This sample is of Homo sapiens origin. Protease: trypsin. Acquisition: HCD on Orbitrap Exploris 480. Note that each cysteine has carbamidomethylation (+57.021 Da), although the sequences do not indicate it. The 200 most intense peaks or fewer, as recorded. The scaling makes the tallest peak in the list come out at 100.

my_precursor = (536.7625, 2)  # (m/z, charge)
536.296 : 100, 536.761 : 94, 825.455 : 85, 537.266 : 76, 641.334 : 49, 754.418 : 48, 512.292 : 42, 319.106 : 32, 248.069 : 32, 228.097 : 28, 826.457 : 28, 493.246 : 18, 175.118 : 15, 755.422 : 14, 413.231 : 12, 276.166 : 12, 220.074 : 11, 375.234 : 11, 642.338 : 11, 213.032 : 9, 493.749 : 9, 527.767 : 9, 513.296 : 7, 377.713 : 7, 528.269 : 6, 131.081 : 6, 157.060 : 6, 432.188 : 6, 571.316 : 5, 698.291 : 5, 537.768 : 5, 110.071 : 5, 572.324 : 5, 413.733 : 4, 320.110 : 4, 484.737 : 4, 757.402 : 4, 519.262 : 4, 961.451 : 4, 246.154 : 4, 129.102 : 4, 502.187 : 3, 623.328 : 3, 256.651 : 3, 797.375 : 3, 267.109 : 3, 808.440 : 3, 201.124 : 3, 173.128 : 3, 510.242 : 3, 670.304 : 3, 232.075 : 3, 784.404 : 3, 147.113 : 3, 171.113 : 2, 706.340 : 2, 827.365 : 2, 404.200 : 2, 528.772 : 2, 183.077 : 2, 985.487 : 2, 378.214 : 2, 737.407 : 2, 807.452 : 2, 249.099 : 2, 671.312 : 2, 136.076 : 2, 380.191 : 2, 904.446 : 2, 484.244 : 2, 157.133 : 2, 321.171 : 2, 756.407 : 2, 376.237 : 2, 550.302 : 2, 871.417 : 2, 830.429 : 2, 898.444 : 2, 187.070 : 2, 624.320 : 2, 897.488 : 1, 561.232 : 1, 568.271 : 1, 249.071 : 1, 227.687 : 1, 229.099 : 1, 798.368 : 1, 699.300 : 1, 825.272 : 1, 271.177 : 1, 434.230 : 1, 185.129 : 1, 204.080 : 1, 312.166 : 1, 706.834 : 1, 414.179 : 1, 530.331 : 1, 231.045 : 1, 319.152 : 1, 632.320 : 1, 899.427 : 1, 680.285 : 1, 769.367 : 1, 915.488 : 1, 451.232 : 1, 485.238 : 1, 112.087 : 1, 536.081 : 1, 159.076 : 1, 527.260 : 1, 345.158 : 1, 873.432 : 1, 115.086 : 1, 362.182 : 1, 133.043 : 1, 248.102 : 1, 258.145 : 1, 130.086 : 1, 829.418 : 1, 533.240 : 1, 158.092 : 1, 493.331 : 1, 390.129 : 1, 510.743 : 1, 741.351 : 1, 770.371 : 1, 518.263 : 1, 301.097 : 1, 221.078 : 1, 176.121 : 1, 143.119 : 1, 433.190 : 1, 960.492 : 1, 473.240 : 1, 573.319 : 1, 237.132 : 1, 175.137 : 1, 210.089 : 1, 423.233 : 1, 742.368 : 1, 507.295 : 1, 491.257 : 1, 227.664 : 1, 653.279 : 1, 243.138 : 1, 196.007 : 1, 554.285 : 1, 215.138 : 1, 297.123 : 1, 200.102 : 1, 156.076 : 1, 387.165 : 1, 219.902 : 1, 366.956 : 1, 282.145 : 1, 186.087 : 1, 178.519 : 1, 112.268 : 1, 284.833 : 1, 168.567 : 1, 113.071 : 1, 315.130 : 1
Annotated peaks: 110.071: imm. H; 112.087: imm. R-NH3; 133.043: imm. C(cam); 157.133: internal-AL-CO; 158.092: y1-NH3; 173.128: internal-VT-CO; 175.118: y1; 176.121: y1 M+1; 185.129: internal-AL; 201.124: internal-VT; 204.080: internal-CA-CO; 220.074: a2; 221.078: a2 M+1; 232.075: internal-CA; 237.132: internal-HV; 248.069: b2; 249.071: b2 M+1; 249.099: internal-EH-H2O; 256.651: y4++; 267.109: internal-EH; 276.166: y2; 301.097: b3-H2O; 312.166: y5-H2O++; 319.106: b3; 320.110: b3 M+1; 321.171: y5++; 345.158: internal-CAL; 362.182: internal-LEH-H2O; 375.234: y3; 376.237: y3 M+1; 377.713: y6++; 378.214: y6++ M+1; 380.191: internal-LEH; 413.231: y7++; 413.733: y7++ M+1; 414.179: b4-H2O; 432.188: b4; 433.190: b4 M+1; 451.232: internal-ALEH; 484.244: y8-H2O++; 484.737: y8-NH3++; 485.238: y8-NH3++ M+1; 493.246: y8++; 493.749: y8++ M+1; 512.292: y4; 513.296: y4 M+1; 533.240: a5; 536.761: parent++; 537.266: parent++ M+1; 537.768: parent++ M+2; 561.232: b5; 623.328: y5-H2O; 641.334: y5; 642.338: y5 M+1; 680.285: b6-H2O; 698.291: b6; 699.300: b6 M+1; 754.418: y6; 755.422: y6 M+1; 807.452: y7-H2O; 825.455: y7; 826.457: y7 M+1; 985.487: y8
ID: SCALEHVTR
Confidence: confident
Molecular formula: C43H73N15O15S
Explained intensity: 70%
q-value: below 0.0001
Protein match: Pleckstrin homology domain-containing family O member 2 (PLEKHO2, Q8TD55)
Residues: 134-142
Species: Homo sapiens
Residues the ladder does not order: none